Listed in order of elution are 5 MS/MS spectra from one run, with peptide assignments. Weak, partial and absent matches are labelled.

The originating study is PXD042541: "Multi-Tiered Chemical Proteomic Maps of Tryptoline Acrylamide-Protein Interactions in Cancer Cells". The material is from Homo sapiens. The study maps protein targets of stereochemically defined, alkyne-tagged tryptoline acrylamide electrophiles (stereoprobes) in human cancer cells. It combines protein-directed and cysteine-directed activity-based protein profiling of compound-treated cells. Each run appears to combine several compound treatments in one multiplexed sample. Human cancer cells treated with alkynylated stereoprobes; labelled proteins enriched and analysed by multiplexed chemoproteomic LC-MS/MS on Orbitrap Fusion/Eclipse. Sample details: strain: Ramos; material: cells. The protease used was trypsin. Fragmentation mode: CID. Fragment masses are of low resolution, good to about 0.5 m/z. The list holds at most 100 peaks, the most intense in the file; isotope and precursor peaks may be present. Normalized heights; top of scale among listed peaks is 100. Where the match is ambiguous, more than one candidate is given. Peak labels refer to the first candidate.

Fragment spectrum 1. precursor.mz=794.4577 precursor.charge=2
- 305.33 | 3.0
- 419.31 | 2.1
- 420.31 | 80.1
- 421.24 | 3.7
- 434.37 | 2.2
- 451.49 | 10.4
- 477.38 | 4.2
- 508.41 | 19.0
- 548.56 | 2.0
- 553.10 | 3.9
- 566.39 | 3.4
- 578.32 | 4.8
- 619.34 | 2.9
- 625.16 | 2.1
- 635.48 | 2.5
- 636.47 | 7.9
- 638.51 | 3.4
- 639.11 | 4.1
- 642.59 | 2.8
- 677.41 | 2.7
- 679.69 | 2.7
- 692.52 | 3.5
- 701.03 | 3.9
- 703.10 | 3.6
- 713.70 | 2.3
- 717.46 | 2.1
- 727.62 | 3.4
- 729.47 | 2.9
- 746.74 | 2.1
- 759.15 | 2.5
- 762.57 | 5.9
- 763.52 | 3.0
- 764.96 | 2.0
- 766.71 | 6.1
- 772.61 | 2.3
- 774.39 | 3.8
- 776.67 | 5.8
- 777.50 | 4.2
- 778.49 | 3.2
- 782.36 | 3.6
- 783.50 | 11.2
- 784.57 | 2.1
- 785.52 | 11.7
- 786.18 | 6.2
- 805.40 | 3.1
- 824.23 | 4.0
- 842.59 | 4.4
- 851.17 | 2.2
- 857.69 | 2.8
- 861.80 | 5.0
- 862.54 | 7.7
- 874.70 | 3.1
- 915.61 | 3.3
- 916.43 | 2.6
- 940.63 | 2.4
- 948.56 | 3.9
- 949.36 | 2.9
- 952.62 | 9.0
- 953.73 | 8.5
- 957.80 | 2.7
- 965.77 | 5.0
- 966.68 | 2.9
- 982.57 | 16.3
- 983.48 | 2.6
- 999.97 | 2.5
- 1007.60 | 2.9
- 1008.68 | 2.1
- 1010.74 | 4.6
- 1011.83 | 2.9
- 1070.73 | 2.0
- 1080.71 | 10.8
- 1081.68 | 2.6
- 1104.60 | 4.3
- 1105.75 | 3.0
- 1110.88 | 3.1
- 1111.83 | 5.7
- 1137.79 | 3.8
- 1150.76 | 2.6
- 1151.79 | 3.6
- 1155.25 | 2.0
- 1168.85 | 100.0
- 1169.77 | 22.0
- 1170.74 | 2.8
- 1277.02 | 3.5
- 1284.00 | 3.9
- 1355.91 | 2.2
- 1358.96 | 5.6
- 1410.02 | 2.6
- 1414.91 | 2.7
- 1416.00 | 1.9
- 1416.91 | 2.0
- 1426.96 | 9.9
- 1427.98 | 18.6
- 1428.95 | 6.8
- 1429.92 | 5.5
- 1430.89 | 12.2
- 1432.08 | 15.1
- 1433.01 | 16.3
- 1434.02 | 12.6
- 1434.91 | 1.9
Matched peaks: 451.49 y1+ | 508.41 y2+ | 636.47 y3+ | 783.50 y4+ | 1010.74 y7+ | 1111.83 y8+ | 1168.85 y9+ | 420.31 b1+ | 578.32 b3+ | 635.48 b4+ | 692.52 b5+ | 952.62 b7+ | 1080.71 b8+ | 1137.79 b9+ | 434.37 y1-NH3+ | 1150.76 y9-H2O+ | 1151.79 y9-NH3+ | 785.52 p-H2O++ | 421.24 b1+ M+1 | 784.57 y4+ M+1 | 1011.83 y7+ M+1 | 1081.68 b8+ M+1 | 1169.77 y9+ M+1
Peptide call: [+304.2071]-N[+0.9840]GTGGLFQGK[+304.2071]
Certainty: 0.98
Calculated monoisotopic mass: 1586.8914 Da | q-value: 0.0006 | Source protein: Targeting protein for Xklp2 (TPX2, Q9ULW0) | Order taken from the database: none

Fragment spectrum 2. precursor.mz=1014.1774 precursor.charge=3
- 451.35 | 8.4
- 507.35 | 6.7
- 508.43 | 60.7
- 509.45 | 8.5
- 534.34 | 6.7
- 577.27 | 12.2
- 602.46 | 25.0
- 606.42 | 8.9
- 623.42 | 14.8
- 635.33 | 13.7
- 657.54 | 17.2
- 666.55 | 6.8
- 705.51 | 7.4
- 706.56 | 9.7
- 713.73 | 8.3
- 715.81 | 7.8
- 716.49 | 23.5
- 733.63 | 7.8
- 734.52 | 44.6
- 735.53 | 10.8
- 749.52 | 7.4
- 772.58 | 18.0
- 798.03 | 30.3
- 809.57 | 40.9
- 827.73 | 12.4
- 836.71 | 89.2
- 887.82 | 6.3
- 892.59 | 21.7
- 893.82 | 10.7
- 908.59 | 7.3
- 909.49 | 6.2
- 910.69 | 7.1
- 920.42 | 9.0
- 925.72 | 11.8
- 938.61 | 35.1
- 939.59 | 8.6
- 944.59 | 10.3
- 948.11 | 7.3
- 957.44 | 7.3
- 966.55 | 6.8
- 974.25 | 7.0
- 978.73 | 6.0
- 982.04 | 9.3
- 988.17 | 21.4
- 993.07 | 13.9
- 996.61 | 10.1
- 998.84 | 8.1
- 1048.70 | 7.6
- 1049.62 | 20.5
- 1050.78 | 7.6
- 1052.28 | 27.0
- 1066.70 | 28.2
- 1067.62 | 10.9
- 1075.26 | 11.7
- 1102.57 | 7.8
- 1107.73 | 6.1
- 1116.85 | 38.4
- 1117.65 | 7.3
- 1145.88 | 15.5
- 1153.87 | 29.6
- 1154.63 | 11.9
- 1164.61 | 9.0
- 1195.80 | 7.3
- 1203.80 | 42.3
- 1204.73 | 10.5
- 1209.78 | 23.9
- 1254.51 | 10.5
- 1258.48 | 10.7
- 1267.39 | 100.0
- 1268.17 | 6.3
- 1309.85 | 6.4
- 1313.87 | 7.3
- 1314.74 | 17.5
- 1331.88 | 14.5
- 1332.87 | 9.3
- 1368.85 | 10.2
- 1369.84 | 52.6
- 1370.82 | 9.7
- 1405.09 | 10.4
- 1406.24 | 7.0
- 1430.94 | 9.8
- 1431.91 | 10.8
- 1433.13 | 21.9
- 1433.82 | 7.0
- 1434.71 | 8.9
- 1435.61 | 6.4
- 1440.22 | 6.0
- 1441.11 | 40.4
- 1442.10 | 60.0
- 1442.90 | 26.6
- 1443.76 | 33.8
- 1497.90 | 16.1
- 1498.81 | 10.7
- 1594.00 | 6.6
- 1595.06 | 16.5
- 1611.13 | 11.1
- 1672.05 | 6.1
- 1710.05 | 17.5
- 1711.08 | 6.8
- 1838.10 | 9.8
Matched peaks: none made
Peptide call: unknown

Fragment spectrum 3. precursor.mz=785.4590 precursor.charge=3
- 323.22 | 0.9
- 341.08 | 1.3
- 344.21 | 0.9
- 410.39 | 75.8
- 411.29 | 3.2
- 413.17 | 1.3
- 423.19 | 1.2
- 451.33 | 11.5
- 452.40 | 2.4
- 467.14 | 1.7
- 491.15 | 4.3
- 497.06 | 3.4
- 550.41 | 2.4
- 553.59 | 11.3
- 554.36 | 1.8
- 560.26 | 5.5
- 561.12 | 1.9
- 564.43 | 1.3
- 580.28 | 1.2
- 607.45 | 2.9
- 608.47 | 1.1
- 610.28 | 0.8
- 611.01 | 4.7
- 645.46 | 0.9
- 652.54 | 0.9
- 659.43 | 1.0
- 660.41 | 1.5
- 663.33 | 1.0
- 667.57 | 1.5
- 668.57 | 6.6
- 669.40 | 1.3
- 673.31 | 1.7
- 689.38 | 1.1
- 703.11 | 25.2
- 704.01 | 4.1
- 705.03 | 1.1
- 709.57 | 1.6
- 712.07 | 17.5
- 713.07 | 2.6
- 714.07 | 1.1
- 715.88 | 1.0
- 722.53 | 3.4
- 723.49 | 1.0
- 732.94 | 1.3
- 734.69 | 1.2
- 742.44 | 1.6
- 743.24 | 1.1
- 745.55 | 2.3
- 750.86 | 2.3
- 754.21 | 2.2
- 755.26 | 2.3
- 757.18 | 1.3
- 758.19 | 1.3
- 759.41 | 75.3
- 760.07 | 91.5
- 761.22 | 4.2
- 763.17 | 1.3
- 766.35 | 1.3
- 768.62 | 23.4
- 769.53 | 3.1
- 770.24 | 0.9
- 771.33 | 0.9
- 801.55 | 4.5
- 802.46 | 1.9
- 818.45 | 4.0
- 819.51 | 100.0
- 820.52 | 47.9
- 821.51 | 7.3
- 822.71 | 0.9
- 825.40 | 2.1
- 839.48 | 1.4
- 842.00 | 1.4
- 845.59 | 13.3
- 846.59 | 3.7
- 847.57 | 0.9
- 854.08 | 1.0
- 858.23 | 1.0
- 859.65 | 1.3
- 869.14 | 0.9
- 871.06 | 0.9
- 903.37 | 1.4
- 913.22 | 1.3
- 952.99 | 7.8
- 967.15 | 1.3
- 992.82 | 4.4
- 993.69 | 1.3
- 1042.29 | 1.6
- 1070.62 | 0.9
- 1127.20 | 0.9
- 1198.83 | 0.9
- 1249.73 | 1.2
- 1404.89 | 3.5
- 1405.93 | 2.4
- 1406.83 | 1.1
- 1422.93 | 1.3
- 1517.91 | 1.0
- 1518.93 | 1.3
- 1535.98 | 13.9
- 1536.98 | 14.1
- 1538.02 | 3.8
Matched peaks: 451.33 y1+ | 550.41 y2+ | 607.45 y3+ | 722.53 y4+ | 819.51 y5+ | 410.39 y5++ | 845.59 b5+ | 992.82 b6+ | 553.59 b7++ | 611.01 b8++ | 668.57 b9++ | 712.07 b10++ | 1535.98 b11+ | 768.62 b11++ | 801.55 y5-H2O+ | 1404.89 b10-H2O+ | 703.11 b10-H2O++ | 759.41 b11-H2O++ | 452.40 y1+ M+1 | 608.47 y3+ M+1 | 723.49 y4+ M+1 | 802.46 y5-H2O+ M+1 | 820.52 y5+ M+1 | 846.59 b5+ M+1 | 993.69 b6+ M+1 | 1405.93 b10-H2O+ M+1 | 1536.98 b11+ M+1
Peptide call: [+304.2071]-LIQSVFLDDSIPN[+0.9840]GVK[+304.2071]
Certainty: 0.70
Runners-up: other (confidence 0.30)

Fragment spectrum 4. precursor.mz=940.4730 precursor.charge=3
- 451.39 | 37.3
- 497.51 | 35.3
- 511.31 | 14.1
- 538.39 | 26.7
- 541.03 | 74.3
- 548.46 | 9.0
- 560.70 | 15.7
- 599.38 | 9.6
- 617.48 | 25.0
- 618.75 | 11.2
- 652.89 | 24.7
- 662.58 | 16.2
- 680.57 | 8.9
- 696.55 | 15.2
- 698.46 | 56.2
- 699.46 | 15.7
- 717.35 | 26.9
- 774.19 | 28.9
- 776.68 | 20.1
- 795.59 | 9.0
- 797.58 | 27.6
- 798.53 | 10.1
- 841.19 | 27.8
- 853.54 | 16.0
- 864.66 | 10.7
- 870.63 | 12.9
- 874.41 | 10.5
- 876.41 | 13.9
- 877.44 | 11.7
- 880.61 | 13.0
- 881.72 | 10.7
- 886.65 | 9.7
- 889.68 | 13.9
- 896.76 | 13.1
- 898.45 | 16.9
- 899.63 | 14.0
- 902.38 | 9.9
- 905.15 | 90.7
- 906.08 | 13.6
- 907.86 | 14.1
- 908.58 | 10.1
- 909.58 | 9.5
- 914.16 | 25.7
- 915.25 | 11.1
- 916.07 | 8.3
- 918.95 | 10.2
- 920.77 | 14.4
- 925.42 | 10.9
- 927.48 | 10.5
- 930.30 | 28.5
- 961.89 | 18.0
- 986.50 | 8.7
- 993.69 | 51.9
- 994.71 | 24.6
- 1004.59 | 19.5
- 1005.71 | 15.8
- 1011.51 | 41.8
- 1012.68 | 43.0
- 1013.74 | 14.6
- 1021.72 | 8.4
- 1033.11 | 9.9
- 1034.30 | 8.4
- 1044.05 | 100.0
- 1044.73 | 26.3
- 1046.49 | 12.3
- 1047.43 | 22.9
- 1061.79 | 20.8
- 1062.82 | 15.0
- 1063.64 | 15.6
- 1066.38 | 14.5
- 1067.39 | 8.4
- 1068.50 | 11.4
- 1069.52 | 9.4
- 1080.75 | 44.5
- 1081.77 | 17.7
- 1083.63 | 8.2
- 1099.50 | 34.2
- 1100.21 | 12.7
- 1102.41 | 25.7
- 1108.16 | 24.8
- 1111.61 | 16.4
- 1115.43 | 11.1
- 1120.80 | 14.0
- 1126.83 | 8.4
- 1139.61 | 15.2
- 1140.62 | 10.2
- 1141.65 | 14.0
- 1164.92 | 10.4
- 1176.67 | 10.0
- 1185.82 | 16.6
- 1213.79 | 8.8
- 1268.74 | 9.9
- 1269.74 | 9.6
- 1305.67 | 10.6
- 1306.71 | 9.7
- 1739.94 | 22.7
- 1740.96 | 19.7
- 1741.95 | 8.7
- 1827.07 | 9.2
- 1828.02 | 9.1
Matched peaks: 451.39 y1+ | 538.39 y2+ | 698.46 y3+ | 797.58 y4+ | 993.69 y6+ | 497.51 y6++ | 1080.75 y7+ | 541.03 y7++ | 662.58 y10++ | 776.68 y12++ | 841.19 y13++ | 905.15 y15++ | 599.38 b5+ | 898.45 b8+ | 1011.51 b9+ | 1068.50 b10+ | 1139.61 b11+ | 1739.94 b17+ | 870.63 b17++ | 914.16 b18++ | 1061.79 b21++ | 1141.65 b22++ | 1063.64 y7-NH3+ | 699.46 y3+ M+1 | 798.53 y4+ M+1 | 994.71 y6+ M+1 | 1069.52 b10+ M+1 | 1081.77 y7+ M+1 | 1140.62 b11+ M+1 | 1740.96 b17+ M+1
Peptide call: SC[+57.0215]FGFEGLLGAEDLSGVSPVVC[+57.0215]SK[+304.2071]
Certainty: 0.99
Calculated monoisotopic mass: 2818.3842 Da | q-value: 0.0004 | Source protein: Sororin (CDCA5, Q96FF9) | Order taken from the database: S1-F5, E6-L8, D13-L14, S15-V17, P19-V20

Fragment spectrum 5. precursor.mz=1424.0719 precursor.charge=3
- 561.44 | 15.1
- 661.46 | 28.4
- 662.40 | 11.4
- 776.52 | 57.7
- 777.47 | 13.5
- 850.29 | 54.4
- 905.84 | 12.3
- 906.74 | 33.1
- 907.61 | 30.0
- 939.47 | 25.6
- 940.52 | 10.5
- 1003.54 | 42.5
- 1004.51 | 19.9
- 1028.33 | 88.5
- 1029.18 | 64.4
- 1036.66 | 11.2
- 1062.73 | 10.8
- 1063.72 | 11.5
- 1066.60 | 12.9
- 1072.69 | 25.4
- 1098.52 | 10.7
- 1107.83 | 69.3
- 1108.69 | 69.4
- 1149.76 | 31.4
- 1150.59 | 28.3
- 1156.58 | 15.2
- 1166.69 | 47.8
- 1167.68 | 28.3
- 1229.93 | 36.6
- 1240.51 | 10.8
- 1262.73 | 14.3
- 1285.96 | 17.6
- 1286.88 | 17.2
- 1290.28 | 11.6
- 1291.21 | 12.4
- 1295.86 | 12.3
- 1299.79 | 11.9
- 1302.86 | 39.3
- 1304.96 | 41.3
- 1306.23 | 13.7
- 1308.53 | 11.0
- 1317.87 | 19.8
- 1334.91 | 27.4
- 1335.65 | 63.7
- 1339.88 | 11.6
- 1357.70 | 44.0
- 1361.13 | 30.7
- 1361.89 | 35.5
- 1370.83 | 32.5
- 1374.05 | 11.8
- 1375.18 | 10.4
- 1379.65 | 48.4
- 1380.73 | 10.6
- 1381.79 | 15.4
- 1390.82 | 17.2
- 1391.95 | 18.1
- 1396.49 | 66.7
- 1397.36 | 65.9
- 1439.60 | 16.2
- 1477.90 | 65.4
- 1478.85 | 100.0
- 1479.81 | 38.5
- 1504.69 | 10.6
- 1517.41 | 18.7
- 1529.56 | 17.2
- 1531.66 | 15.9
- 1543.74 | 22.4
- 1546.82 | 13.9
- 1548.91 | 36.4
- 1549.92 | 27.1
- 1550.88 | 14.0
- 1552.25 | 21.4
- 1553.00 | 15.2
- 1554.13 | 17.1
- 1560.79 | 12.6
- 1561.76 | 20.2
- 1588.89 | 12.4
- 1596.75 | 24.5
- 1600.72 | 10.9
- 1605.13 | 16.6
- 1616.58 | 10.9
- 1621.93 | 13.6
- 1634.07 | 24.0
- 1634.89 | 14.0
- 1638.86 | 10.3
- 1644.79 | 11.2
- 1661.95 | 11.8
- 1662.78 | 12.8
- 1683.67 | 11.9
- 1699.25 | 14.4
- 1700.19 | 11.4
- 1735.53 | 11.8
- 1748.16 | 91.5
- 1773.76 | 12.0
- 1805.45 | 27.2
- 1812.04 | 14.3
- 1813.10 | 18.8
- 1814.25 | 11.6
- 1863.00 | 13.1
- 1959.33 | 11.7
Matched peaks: 561.44 y5+ | 1003.54 y9+ | 1166.69 y10+ | 1477.90 y13+ | 1548.91 y14+ | 1661.95 y15+ | 1229.93 y23++ | 1560.79 y29++ | 661.46 b4+ | 776.52 b5+ | 1036.66 b7+ | 1149.76 b8+ | 850.29 b13++ | 1812.04 b14+ | 1107.83 b18++ | 1156.58 b19++ | 1240.51 b21++ | 1304.96 b22++ | 1361.13 b23++ | 1634.07 b28++ | 1262.73 y11-NH3+ | 1334.91 y25-H2O++ | 1295.86 b22-H2O++ | 906.74 b14++ or y8+ | 662.40 b4+ M+1 | 777.47 b5+ M+1 | 1004.51 y9+ M+1 | 1150.59 b8+ M+1 | 1167.68 y10+ M+1 | 1549.92 y14+ M+1 | 1662.78 y15+ M+1 | 1813.10 b14+ M+1
Peptide call: [+304.2071]-AAVDDYPLPSHLDLPSFAPPAQ[+0.9840]LAPTIYPSEEGVTER picked at isotope +1
Certainty: 0.55
Runners-up: [+304.2071]-AAVDDYPLPSHLDLPSFAPPAQLAPTIYPSEEGVTER picked at isotope +2 (confidence 0.35)
Source protein: Autophagy-related protein 2 homolog A (ATG2A, Q2TAZ0)